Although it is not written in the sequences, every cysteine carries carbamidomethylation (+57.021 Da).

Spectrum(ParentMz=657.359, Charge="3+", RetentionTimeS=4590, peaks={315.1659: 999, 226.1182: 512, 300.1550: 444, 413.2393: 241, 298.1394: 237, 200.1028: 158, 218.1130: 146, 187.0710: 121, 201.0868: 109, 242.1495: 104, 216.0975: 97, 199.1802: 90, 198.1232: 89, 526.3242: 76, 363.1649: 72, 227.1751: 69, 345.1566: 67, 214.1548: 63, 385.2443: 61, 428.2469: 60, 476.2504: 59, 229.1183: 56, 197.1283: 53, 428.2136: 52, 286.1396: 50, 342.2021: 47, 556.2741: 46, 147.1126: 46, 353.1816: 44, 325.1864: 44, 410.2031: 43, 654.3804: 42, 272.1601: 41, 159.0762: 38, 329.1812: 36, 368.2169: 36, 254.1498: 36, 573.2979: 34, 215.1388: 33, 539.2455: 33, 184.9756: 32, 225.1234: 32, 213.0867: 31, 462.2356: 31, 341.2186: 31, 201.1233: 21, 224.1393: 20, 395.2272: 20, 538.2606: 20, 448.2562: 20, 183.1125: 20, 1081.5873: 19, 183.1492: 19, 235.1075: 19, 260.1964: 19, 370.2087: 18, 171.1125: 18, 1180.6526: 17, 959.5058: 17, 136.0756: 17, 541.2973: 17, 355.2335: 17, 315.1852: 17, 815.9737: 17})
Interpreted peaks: 218.1130 y2; 315.1659 y3; 428.2469 y4; 187.0710 b2; 300.1550 b3; 413.2393 b4; 526.3242 b5; 654.3804 b6; 1081.5873 b11; 1180.6526 b12; 200.1028 y2-H2O; 201.0868 y2-NH3; 298.1394 y3-NH3; 395.2272 b4-H2O; 159.0762 a2; 272.1601 a3; 385.2443 a4; 171.1125 internal-GL; 198.1232 internal-PQ-CO; 199.1802 internal-LL-CO; 201.1233 internal-DL-CO; 214.1548 internal-IQ-CO; 216.0975 internal-SQ; 226.1182 internal-PQ; 227.1751 internal-LL; 229.1183 internal-DL; 235.1075 internal-FS; 242.1495 internal-IQ; 286.1396 internal-GEV; 329.1812 internal-SQI; 342.2021 internal-DLL; 345.1566 internal-FSQ-H2O; 355.2335 internal-LIQ; 363.1649 internal-FSQ; 370.2087 internal-IQAG; 462.2356 internal-VFSQ; 476.2504 internal-FSQI
Peptide matches:
1. ADLLIQAGLGEVFSQIPQA (0.99)
Mods: none | Chemical formula: C89H144N22O28 | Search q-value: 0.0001 | Protein's organism: Roseburia intestinalis

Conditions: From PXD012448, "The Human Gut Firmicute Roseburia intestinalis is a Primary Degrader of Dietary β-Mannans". Source species: Roseburia intestinalis L1-82. Conditions of this sample: strain: L1-82; genome: PRJNA30005; medium: YCFA with 0.5% glucose; time: mid-exponential phase. The proteins underwent trypsin digestion. MS/MS on Q Exactive, fragmentation by HCD.